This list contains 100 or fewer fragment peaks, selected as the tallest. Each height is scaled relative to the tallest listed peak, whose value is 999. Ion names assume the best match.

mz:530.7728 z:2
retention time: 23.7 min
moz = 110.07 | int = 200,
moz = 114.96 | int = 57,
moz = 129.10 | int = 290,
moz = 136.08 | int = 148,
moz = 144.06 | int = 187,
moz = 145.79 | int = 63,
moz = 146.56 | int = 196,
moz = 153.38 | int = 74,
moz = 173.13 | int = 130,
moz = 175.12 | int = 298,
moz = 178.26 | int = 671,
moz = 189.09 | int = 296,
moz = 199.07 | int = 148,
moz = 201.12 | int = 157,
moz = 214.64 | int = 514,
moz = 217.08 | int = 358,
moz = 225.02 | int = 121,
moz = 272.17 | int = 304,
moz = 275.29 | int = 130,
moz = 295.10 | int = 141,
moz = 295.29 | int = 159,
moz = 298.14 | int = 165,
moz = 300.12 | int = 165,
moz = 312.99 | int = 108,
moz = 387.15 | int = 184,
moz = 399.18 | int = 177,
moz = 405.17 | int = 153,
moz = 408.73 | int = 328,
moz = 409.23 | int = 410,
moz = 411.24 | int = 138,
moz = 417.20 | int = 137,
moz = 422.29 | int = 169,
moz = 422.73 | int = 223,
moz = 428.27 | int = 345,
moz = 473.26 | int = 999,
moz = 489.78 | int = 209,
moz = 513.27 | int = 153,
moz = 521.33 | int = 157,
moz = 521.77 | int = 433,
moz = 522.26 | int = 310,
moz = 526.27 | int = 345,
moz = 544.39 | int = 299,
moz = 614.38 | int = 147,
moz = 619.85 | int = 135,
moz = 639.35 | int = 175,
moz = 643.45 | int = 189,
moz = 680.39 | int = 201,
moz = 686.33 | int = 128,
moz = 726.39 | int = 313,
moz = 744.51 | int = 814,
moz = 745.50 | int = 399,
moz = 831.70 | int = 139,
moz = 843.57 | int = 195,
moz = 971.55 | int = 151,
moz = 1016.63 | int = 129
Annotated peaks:
mz,ion
175.12,y1
189.09,a2
199.07,b2-H2O
217.08,b2
272.17,y2
300.12,b3-H2O
387.15,b4-H2O
411.24,y3-NH3
417.20,internal TSLD
422.73,y7++
428.27,y3
473.26,y8++
521.77,p-H2O++
526.27,y4-NH3
726.39,y6-NH3
Rank 1: DTTSLDRPR [0.99]
Mods: none
Formula: C42H73N15O17
Theoretical neutral mass: 1059.5309 Da
Precursor mass error: +0.2 ppm
Bonds covered: 5 of 8
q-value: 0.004
From protein: RCC1 domain-containing protein 1 (RCCD1, A6NED2)
Protein's organism: Homo sapiens
Residues the ladder does not order: T3-D6

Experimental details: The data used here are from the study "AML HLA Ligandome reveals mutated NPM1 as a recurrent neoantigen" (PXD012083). The biological material was derived from Homo sapiens. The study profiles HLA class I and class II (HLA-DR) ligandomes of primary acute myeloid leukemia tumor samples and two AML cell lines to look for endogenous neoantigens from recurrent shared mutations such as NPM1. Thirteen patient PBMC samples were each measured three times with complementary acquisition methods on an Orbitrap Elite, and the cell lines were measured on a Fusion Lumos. The sample: clinical group: acute myeloid leukemia; extract: HLA-bound peptides (immunoprecipitation). Digestion enzyme: none used. Fragmentation = HCD.